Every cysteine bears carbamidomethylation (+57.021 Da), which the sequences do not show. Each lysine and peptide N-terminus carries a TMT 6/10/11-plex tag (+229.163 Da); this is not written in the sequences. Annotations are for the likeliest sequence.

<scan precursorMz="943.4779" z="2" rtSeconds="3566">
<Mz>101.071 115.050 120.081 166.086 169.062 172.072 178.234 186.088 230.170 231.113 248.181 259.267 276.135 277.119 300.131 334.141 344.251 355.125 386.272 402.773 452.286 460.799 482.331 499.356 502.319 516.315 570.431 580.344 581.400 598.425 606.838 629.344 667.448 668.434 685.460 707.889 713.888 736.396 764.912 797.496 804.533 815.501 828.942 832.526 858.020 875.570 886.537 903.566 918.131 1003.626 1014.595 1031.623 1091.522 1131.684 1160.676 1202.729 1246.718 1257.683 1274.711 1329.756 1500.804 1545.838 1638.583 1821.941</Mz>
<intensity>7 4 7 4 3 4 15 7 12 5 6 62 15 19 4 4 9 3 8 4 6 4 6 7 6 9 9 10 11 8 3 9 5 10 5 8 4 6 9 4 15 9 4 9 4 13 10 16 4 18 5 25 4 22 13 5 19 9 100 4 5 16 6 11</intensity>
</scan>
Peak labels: {"101.07": "imm(Q)", "115.05": "internal GG", "120.08": "imm(F)", "166.09": "y1", "172.07": "internal GGG", "186.09": "internal GQ", "230.17": "intact tag", "276.14": "y2-H2O", "277.12": "y2-NH3", "300.13": "internal GGGQ", "334.14": "y3-NH3", "386.27": "b1", "482.33": "b2-NH3", "499.36": "b2", "570.43": "a3", "581.40": "b3-NH3", "598.43": "b3", "629.34": "b9-NH3++", "667.45": "b4-H2O", "668.43": "b4-NH3", "685.46": "b4", "804.53": "a5", "815.50": "b5-NH3", "832.53": "b5", "875.57": "a6", "886.54": "b6-NH3", "903.57": "b6", "1014.60": "b7-H2O", "1160.68": "b8", "1246.72": "a9", "1257.68": "b9-NH3", "1274.71": "b9"}
Suggested sequence: RLVSFAEQNM[+15.9949]GGGQF
Estimated confidence: leaning, 65%
Lower-ranked matches: RLVSFAQENM[+15.9949]GGGQF (doubtful, 30%); RLVSFAQQNM[+15.9949]GGGQF selected as M+1 (doubtful, 5%)

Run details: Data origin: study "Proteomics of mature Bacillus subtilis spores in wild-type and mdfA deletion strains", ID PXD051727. Organism: Bacillus subtilis PY79. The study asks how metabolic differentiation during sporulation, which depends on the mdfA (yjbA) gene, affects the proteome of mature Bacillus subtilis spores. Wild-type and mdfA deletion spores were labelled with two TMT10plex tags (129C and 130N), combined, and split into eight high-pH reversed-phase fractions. Sample conditions: strain: PY79; material: mature spores; extract: high pH reversed-phase peptide fraction; fraction: 7. Digested with trypsin. The peptides were measured on Orbitrap Fusion.